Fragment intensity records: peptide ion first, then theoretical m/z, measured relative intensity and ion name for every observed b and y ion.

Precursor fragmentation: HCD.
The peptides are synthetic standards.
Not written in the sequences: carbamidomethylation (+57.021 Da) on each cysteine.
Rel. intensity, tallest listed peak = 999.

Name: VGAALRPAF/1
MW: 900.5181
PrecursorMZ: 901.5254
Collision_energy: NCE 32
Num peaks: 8
228.13 190 b3
299.17 320 b4
334.18 390 y3
412.26 170 b5
490.28 60 y4
568.36 999 b6
603.36 60 y5
736.45 100 b8

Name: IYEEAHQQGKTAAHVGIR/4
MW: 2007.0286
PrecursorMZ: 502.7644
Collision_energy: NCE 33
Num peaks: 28
175.12 220 y1
277.15 200 b2
291.18 250 y5²⁺
326.70 130 y6²⁺
345.22 330 y3
362.22 50 y7²⁺
406.20 40 b3
412.74 150 y8²⁺
444.29 460 y4
468.26 290 y13³⁺
476.79 40 y9²⁺
491.94 300 y14³⁺
505.30 130 y10²⁺
534.95 240 y15³⁺
577.97 789 y16³⁺
581.35 410 y5
632.32 999 y17³⁺
633.36 190 y12²⁺
652.39 350 y6
701.89 310 y13²⁺
723.43 380 y7
737.41 210 y14²⁺
801.93 340 y15²⁺
824.47 490 y8
866.45 180 y16²⁺
1009.59 130 y10
1137.65 70 y11
1265.71 40 y12

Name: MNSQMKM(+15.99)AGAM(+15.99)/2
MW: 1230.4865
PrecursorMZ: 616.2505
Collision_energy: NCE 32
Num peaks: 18
166.05 999 y1
237.09 300 y2
246.09 420 b2
294.11 160 y3
333.12 160 b3
365.15 120 y4
461.18 90 b4
512.18 60 y5
592.22 60 b5
640.28 220 y6
720.32 40 b6
771.32 250 y7
899.38 80 y8
938.39 70 b8
986.41 260 y9
995.41 60 b9
1066.45 60 b10
1100.45 50 y10

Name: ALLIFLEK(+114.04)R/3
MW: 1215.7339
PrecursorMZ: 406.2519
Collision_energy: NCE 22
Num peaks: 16
175.12 50 y1
185.13 470 b2
273.65 10 y3²⁺
298.21 170 b3
330.20 70 y4²⁺
403.73 480 y5²⁺
411.30 50 b4
417.26 150 y2
460.27 330 y6²⁺
516.81 539 y7²⁺
546.30 410 y3
558.36 60 b5
573.36 40 y8²⁺
659.38 460 y4
806.45 999 y5
919.54 70 y6

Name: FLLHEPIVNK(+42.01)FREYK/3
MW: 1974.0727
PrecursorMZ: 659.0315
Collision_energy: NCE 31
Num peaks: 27
147.11 220 y1
261.16 509 b2
310.18 280 y2
369.20 40 b6²⁺
456.75 20 y6²⁺
511.30 230 b4
513.77 110 y7²⁺
563.31 90 y8²⁺
595.32 140 y4
617.35 20 b10²⁺
619.85 40 y9²⁺
640.35 440 b5
668.37 999 y10²⁺
732.90 410 y11²⁺
737.40 150 b6
742.39 240 y5
801.43 629 y12²⁺
833.46 210 b13²⁺
850.48 260 b7
857.97 490 y13²⁺
912.49 160 y6
914.99 90 b14²⁺
949.55 30 b8
1026.54 579 y7
1125.61 260 y8
1335.74 559 y10
1464.78 80 y11

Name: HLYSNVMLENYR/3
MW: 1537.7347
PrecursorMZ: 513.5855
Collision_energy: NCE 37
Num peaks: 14
175.12 210 y1
251.13 10 b4²⁺
251.15 410 b2
338.18 80 y2
414.21 180 b3
452.23 330 y3
501.25 90 b4
581.27 579 y4
601.29 30 b10²⁺
615.29 440 b5
694.35 999 y5
714.36 390 b6
825.39 450 y6
845.40 50 b7

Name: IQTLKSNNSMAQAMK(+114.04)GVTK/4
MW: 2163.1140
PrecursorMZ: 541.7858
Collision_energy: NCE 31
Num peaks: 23
147.11 519 y1
242.15 629 b2
248.16 350 y2
343.20 80 b3
389.22 200 y6²⁺
404.25 639 y4
424.74 200 y7²⁺
488.77 110 y8²⁺
493.77 200 b9²⁺
524.28 200 y9²⁺
589.80 110 y10²⁺
594.81 120 b11²⁺
633.32 250 y11²⁺
641.66 220 y17³⁺
646.39 699 y5
658.84 100 b12²⁺
684.35 140 y18³⁺
694.35 160 b13²⁺
777.43 759 y6
848.47 999 y7
854.93 180 y15²⁺
976.52 380 y8
1047.56 360 y9

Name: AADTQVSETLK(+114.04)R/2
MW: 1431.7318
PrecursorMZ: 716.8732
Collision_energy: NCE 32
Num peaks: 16
143.08 70 b2
175.12 70 y1
258.11 110 b3
359.16 120 b4
417.26 50 y2
487.21 90 b5
530.34 50 y3
586.28 50 b6
588.32 20 y9²⁺
631.39 140 y4
760.43 140 y5
847.46 999 y6
946.53 579 y7
1074.59 180 y8
1175.64 50 y9
1290.66 40 y10

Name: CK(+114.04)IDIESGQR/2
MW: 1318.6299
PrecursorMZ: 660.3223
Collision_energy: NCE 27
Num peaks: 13
175.12 90 y1
360.20 60 y3
403.18 310 b2
447.23 230 y4
516.26 250 b3
576.27 320 y5
580.31 60 y9²⁺
631.29 90 b4
689.36 280 y6
744.37 80 b5
804.38 859 y7
873.41 60 b6
917.47 999 y8

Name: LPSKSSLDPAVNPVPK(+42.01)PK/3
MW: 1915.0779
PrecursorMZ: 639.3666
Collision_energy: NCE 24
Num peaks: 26
211.14 30 b2
244.17 50 y2
354.23 240 y6²⁺
411.25 170 y7²⁺
414.73 30 b8²⁺
460.78 50 y8²⁺
463.25 100 b9²⁺
498.77 559 b10²⁺
511.32 639 y4
544.83 110 y10²⁺
548.31 460 b11²⁺
600.34 30 b6
605.33 390 b12²⁺
610.39 70 y5
653.85 60 b13²⁺
703.39 50 b14²⁺
707.45 999 y6
713.42 30 b7
821.49 619 y7
828.45 230 b8
853.48 30 y16²⁺
902.00 10 y17²⁺
920.56 90 y8
996.54 400 b10
1095.60 210 b11
1209.65 100 b12